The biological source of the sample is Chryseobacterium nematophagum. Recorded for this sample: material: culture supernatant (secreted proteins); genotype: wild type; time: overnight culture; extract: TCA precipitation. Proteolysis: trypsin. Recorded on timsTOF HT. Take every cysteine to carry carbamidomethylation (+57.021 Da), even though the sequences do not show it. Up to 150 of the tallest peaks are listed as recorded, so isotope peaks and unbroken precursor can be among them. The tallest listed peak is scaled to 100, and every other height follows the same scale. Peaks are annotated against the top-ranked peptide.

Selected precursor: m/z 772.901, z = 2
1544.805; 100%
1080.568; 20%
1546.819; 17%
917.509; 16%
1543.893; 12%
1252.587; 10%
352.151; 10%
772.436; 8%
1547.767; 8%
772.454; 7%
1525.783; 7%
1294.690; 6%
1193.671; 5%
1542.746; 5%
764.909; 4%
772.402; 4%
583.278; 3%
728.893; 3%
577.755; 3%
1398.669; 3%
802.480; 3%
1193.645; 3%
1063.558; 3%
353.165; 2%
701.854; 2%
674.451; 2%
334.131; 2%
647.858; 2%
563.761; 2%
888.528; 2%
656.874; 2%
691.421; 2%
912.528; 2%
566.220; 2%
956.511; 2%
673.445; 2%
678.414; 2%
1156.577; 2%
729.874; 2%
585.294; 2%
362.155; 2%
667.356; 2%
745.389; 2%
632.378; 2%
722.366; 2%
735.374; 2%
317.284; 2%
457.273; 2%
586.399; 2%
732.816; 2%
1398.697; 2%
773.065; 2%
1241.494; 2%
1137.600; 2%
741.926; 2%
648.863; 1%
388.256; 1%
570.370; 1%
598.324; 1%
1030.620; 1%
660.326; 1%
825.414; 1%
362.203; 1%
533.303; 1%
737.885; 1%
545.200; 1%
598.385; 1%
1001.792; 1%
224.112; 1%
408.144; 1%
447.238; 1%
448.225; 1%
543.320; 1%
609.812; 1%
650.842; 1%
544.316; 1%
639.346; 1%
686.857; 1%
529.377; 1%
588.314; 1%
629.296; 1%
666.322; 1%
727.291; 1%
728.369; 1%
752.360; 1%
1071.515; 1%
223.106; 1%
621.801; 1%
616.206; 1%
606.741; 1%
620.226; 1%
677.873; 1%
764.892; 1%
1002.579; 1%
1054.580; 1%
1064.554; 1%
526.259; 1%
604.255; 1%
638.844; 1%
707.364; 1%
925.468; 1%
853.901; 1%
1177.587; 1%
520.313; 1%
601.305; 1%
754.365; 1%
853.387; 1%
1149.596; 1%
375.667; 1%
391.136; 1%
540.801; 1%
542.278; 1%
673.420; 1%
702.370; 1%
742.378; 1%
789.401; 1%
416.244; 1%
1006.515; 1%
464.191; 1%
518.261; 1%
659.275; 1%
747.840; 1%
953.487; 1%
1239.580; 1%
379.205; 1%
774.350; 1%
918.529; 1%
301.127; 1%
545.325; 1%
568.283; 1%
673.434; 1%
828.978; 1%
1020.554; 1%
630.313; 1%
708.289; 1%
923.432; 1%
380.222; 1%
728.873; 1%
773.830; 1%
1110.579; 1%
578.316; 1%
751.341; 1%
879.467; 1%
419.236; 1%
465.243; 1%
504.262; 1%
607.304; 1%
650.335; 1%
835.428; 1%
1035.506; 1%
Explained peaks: 529.377 y4; 586.399 y5; 673.445 y6; 802.480 y7; 917.509 y8; 1080.568 y9; 1193.645 y10; 1294.690 y11; 647.858 y11++; 352.151 b3; 465.243 b4; 1398.697 b12; 1063.558 y9-NH3; 588.314 y10-H2O++; 638.844 y11-H2O++; 639.346 y11-NH3++; 577.755 b10-H2O++; 223.106 a2; 1544.805 parent; 1064.554 y9-NH3 isotope
Top hit: SYTIYDESGRLIK
ID confidence: 99%
Modifications: none
Calculated monoisotopic mass: 1543.7882 Da
Explained intensity: 41%
Bonds covered: 9 of 12
Residues whose order the peaks leave open: S1-Y2, R10-I12